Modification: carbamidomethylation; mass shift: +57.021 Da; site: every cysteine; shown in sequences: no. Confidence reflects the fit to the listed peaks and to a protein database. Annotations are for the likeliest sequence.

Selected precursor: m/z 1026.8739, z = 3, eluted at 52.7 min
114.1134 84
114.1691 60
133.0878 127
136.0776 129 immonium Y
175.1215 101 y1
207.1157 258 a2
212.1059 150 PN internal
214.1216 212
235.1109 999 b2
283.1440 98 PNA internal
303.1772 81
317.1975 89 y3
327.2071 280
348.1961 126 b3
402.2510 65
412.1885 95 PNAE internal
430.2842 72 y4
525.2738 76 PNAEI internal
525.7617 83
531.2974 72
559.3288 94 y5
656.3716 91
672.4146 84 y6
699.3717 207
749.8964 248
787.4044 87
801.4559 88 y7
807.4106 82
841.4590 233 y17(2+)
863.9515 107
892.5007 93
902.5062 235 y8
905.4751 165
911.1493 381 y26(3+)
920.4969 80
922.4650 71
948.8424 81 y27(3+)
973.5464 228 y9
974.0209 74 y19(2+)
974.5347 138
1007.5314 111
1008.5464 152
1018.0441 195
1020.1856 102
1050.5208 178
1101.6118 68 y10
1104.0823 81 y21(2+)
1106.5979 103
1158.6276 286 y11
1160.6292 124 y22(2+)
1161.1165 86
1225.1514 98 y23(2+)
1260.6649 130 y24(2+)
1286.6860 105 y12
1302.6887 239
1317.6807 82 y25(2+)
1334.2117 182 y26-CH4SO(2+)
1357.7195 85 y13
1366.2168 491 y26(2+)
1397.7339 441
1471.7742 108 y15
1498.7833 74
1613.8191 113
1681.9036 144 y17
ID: YALPNAEIM[Oxidation]IHQPLGGAQGQATEIEIAAR
Confidence: 99%
Modified residues: oxidation on M9 | Chemical formula: C134H216N38O43S | Error: +12.8 ppm | Explained intensity: 57% | Backbone bonds with an ion: 22 of 28 | Source protein: ATP-dependent Clp protease proteolytic subunit (clpP, A0A2R7ZYR3) | Protein positions: 113-141 | Organism: Carnobacterium divergens | Order not shown by the fragments: Y1-A2, M9-I10, H11-Q12, P13-L14
Likely also present: VNIIDTPGHVDFTIEVQR (2+), giving b2 214.12, b3 327.21, y3 402.25, y4 531.30, b6 656.37, y7 892.50, y8 1007.53, y9 1106.60, y12 1397.73, y13 1498.78, y14 1613.82

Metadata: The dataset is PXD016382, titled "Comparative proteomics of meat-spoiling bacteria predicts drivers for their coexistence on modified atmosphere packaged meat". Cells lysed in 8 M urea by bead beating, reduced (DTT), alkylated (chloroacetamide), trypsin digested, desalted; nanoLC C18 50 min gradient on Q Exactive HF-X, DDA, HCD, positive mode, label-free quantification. Experimental condition: material: bacterial cells; medium: meat simulation medium; time: exponential growth phase. Proteolysis: trypsin. The mass spectrometer used was Q Exactive HF-X, with HCD as the fragmentation method.